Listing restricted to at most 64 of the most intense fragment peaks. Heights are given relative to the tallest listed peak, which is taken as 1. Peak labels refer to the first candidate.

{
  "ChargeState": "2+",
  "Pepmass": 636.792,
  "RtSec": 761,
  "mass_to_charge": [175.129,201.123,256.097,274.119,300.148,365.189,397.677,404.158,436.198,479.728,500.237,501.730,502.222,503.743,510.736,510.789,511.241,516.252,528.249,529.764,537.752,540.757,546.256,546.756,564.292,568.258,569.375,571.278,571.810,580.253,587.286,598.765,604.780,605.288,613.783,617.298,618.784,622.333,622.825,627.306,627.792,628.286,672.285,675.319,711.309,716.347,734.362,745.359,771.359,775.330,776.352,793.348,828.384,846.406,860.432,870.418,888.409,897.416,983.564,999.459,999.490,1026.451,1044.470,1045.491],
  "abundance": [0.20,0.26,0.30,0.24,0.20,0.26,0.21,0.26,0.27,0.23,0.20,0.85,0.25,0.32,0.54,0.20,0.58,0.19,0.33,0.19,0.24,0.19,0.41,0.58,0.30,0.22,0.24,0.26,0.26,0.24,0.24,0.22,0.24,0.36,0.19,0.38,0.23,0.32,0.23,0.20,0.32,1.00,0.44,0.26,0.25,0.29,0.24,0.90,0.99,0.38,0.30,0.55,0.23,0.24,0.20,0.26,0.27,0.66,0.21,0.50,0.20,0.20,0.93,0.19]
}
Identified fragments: b2 at 274.119 | y8++ at 500.237 | b4 at 502.222 | y9++ at 580.253 | precursor-H2O++ at 627.792 | precursor-NH3++ at 628.286 | y5 at 672.285 | y6 at 771.359 | y7 at 870.418 | y8 at 999.459
Proposed peptide: LC(+57.02)EVVEHAC(+57.02)R (prob. 99%)
Modified residues: carbamidomethylation on C2 and carbamidomethylation on C9 | Monoisotopic mass: 1271.5751 Da | Matched intensity: 21% | Backbone bonds with an ion: 5 of 9 | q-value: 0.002 | From protein: T-cell differentiation antigen CD6 (CD6, P30203) | Protein positions: 136-145 | Neutral mass: 1271.569 Da | Order not shown by the fragments: E6-R10

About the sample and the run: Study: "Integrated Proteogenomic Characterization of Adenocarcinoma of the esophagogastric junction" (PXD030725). Source organism: Homo sapiens. Recorded for this sample: material: esophagogastric junction tissue. Proteolysis: trypsin. For these measurements the instrument was autoflex.